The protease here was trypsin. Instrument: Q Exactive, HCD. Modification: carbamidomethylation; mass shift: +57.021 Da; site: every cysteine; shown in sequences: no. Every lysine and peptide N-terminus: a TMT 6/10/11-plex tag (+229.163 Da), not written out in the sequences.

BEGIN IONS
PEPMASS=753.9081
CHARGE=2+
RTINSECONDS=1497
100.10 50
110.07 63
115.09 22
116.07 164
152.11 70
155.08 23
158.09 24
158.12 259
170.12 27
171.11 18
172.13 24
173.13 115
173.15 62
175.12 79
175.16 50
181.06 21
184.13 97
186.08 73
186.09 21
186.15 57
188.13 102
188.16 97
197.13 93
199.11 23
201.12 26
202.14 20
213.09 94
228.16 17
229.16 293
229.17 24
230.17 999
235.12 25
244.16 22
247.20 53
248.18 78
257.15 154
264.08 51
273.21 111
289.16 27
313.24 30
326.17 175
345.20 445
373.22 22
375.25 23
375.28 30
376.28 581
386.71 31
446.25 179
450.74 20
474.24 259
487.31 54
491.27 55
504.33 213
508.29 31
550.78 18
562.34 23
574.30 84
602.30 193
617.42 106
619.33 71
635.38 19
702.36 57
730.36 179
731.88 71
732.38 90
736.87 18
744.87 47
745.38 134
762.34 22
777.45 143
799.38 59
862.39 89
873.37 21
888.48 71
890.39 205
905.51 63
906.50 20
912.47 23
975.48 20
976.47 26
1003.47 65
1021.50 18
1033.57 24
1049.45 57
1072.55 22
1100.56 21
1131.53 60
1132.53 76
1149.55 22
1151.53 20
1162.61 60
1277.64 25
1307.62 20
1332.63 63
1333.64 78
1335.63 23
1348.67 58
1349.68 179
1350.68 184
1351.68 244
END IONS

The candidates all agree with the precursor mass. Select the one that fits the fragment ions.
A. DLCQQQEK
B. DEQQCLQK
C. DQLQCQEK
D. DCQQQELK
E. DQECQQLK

Final answer: B, DEQQCLQK.

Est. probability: 99%
Peaks accounted for:
intact tag	230.17
b1	345.20
y1	376.28
a2	446.25
b2	474.24
y2-NH3	487.31
y2	504.33
a3	574.30
b3	602.30
y3	617.42
a4	702.36
b4	730.36
y4	777.45
a5	862.39
b5-NH3	873.37
y5-NH3	888.48
b5	890.39
y5	905.51
a6	975.48
b6	1003.47
y6	1033.57
b7	1131.53
b7 iso1	1132.53
y7	1162.61